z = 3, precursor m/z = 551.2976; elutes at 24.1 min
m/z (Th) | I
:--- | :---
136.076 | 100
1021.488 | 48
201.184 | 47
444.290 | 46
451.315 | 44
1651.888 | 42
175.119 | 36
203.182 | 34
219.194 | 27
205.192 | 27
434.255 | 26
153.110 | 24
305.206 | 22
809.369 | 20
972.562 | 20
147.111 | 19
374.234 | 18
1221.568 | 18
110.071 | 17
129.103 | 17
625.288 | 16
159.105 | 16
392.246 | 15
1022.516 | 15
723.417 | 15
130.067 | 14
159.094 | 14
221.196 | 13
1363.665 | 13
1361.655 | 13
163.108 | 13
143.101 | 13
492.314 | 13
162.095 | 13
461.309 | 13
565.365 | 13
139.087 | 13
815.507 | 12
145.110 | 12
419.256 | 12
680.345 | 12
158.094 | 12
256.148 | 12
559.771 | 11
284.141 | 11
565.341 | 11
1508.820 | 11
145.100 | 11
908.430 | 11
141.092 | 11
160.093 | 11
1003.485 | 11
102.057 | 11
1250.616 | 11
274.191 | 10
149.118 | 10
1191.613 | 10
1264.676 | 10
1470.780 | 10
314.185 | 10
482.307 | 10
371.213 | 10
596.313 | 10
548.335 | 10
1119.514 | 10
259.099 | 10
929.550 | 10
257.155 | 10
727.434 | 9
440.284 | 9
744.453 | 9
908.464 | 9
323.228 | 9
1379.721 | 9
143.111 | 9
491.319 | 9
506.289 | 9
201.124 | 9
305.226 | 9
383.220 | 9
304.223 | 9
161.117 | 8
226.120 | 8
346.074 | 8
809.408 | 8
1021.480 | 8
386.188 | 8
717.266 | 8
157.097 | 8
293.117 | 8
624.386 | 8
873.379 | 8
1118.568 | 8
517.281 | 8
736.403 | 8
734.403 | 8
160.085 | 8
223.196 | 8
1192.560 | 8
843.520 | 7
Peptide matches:
1. [+304.2054]-RPWVEYENVR [near certain]
Mods: an iTRAQ 8-plex tag on the N-terminus
Precursor error: -4.5 ppm
Intensity explained: 22%
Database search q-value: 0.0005
From protein: Structural maintenance of chromosomes protein 5 (SMC5, A0ABI7ZRP2)
Residues: 273-282
Organism: Felis catus
Precursor neutral mass: 1650.871 Da
Matched peaks:
102.057 → immonium E
136.076 → immonium Y
158.094 → y1-NH3+
159.094 → immonium W
175.119 → y1+
274.191 → y2+
371.213 → y3-NH3+
461.309 → b1+
517.281 → y4+
680.345 → y5+
727.434 → b3-NH3+
744.453 → b3+
809.369 → y6+
843.520 → b4+
908.464 → y7+
972.562 → b5+
1191.613 → y9+
1264.676 → b7+
1361.655 → b8-NH3+

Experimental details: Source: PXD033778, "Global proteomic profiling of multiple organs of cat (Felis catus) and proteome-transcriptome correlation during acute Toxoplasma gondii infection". The sample was prepared from Felis catus. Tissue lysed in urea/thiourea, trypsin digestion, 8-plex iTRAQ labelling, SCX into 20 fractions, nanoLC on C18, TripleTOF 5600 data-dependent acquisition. Conditions of this sample: time: 7 days post-infection. The protease used was trypsin. Instrument used: TripleTOF 5600.